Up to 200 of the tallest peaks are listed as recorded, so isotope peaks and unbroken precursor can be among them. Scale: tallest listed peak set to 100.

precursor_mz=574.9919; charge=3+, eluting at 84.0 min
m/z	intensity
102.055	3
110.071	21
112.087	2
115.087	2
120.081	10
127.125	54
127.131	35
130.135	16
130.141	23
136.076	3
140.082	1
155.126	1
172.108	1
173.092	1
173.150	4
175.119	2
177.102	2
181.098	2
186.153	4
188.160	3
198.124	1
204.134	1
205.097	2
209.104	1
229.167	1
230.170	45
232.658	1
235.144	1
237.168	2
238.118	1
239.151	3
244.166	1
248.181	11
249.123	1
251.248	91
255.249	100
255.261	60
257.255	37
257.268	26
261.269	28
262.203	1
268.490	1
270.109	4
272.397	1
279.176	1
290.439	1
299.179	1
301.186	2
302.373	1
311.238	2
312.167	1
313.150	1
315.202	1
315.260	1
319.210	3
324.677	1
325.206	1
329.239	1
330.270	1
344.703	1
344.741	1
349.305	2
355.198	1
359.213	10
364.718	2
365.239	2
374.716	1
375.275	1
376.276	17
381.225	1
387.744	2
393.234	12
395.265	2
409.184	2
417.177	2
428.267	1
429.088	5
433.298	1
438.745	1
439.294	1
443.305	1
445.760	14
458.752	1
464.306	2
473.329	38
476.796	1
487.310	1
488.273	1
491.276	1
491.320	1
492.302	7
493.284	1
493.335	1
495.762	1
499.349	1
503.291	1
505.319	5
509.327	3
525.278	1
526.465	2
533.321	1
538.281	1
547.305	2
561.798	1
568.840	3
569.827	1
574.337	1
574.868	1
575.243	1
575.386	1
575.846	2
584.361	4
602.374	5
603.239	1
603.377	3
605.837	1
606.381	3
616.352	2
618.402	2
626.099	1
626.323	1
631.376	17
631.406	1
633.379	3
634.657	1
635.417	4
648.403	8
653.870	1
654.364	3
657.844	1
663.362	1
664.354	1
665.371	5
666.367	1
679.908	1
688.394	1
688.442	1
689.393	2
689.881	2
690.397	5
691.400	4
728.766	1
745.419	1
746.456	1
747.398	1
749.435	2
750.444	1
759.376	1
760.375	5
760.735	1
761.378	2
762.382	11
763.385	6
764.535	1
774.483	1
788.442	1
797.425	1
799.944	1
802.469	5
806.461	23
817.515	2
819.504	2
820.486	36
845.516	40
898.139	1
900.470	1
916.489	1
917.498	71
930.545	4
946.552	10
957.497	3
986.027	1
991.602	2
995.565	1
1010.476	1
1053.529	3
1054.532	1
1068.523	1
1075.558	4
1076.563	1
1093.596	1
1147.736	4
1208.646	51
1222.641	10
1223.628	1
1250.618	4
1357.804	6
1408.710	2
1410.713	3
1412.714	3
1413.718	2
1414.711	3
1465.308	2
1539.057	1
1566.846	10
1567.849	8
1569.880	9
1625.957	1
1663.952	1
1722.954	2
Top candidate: [+229.1629]-YVRPGN[+0.9840]GFEPK[+229.1629]
Est. probability: 0.99
Theoretical neutral mass: 1721.9507 Da | Precursor mass error: +1.9 ppm | Share of listed intensity explained: 34% | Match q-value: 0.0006 | Precursor neutral mass: 1721.954 Da | Stretches of unproven order: P4-N6
Marked peaks:
mz,ion
102.055,imm. E
112.087,imm. R-NH3
120.081,imm. F
127.125,reporter ion
127.131,reporter ion
130.135,reporter ion
130.141,reporter ion
136.076,imm. Y
230.170,whole tag
237.168,y2^2
270.109,int. PGN[+0.9840]
364.718,b4-NH3^2
365.239,a1
376.276,y1
393.234,b1
464.306,a2
473.329,y2
492.302,b2
538.281,y8^2
584.361,y3-H2O
602.374,y3
603.239,int. PGN[+0.9840]GFE
603.377,y3 iso1
631.376,b3-NH3
648.403,b3
749.435,y4
750.444,y4 iso1
806.461,y5
900.470,b6-NH3
917.498,b6
957.497,b7-NH3
1075.558,y8
1076.563,y8 iso1
1722.954,parent

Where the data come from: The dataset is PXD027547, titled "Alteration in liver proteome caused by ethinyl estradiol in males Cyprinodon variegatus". Organism: Cyprinodon variegatus. Digestion protease: trypsin. Recorded on LTQ Orbitrap Elite.